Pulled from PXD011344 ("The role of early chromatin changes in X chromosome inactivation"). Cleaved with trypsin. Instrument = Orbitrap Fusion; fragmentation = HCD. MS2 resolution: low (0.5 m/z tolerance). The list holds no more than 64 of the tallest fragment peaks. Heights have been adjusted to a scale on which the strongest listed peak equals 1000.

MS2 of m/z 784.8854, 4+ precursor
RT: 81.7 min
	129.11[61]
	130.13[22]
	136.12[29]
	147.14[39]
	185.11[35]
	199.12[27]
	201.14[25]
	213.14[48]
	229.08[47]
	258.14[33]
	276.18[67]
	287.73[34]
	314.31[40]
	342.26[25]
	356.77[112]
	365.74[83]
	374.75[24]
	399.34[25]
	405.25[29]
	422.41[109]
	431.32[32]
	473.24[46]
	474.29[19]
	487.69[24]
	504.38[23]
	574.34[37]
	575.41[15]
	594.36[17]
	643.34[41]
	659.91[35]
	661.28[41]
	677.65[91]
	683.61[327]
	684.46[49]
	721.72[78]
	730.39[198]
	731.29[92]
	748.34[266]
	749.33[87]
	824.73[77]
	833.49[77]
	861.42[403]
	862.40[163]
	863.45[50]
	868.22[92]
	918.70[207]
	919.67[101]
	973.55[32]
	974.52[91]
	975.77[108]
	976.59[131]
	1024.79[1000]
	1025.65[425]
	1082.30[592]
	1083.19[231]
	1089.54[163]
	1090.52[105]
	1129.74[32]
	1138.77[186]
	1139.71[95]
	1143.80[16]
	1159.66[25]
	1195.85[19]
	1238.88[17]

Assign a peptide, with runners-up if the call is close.
RGSGDTSSLIDPDTSLSELRESLSEVEEK
Confidence: 0.99

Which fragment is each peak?
y1 = 147.14; y2-H2O = 258.14; y2 = 276.18; b6++ = 287.73; b8++ = 374.75; y3 = 405.25; b9-H2O++ = 422.41; b9++ = 431.32; b5 = 473.24; b5 13C = 474.29; y4 = 504.38; b6 = 574.34; b6 13C = 575.41; b7-H2O = 643.34; y11++ = 659.91; b7 = 661.28; y18+++ = 683.61; b8-H2O = 730.39; b8-H2O 13C = 731.29; b8 = 748.34; b8 13C = 749.33; y14++ = 824.73; y7 = 833.49; b9 = 861.42; b9 13C = 862.40; y15++ = 868.22; y16++ = 918.70; b10 = 974.52; y18++ = 1024.79; y19++ = 1082.30; b11 = 1089.54; b11 13C = 1090.52; y20-H2O++ = 1129.74; y20++ = 1138.77

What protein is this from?
Leucine-rich repeat flightless-interacting protein 2 (Lrrfip2, Q91WK0), residues 109 to 137.

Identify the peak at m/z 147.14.
The ion y1 accounts for m/z 147.14: the last residue (K), charge 1+.

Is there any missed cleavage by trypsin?
Count: 2. Location: after R1 and R20.